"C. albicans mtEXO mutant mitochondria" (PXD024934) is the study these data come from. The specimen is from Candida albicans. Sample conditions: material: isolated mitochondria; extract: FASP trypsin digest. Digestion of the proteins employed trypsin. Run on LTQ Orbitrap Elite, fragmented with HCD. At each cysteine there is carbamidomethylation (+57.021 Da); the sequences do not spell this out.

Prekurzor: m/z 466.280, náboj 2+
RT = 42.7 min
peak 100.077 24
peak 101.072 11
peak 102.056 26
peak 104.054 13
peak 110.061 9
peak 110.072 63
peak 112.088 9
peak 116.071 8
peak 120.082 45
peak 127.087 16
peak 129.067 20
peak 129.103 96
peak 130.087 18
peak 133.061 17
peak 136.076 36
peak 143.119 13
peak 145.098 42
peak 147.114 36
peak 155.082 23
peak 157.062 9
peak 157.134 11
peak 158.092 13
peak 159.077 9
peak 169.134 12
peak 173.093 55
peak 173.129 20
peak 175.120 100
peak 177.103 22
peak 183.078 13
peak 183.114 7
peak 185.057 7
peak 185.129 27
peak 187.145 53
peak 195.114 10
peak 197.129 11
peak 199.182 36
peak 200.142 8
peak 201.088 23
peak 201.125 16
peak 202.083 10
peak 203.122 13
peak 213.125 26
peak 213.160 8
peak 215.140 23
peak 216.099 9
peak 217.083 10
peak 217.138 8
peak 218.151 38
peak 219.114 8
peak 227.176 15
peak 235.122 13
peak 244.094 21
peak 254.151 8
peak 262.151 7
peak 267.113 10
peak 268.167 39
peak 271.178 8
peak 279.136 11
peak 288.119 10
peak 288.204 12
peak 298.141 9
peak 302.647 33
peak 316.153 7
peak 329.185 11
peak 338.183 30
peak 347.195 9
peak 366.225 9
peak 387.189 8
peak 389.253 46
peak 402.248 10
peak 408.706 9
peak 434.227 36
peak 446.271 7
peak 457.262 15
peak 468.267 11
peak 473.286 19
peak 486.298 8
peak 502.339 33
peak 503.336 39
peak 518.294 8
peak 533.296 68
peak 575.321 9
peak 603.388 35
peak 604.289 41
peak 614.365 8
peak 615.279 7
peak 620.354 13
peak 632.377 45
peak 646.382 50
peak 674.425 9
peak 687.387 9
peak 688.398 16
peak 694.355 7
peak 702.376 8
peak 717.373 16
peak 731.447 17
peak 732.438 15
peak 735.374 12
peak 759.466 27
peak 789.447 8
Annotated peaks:
m/z 147.114: y1+ +K
m/z 218.151: y2+ +A
m/z 347.195: y3+ +E
m/z 434.227: y4+ +S
m/z 533.296: y5+ +V
m/z 646.382: y6+ +I
m/z 759.466: y7+ +L
m/z 173.093: b2+ +AT
m/z 129.103: y1-H2O+
m/z 130.087: y1-NH3+
m/z 200.142: y2-H2O+
m/z 201.125: y2-NH3+
m/z 329.185: y3-H2O+
m/z 155.082: b2-H2O+
m/z 268.167: b3-H2O+
m/z 145.098: a2+
m/z 288.119: internal SEA
m/z 298.141: internal VSE-H2O
m/z 316.153: internal VSE
m/z 387.189: internal VSEA
m/z 102.056: Imm-E
Candidate sequences:
* ATLIVSEAK	high
Modifications: none | Theoretical neutral mass: 930.5386 Da | Matched intensity: 30% | Protein match: Nucleolar protein 58 (NOP58, Q59S06) | Location: 85-93 | Protein's organism: Candida albicans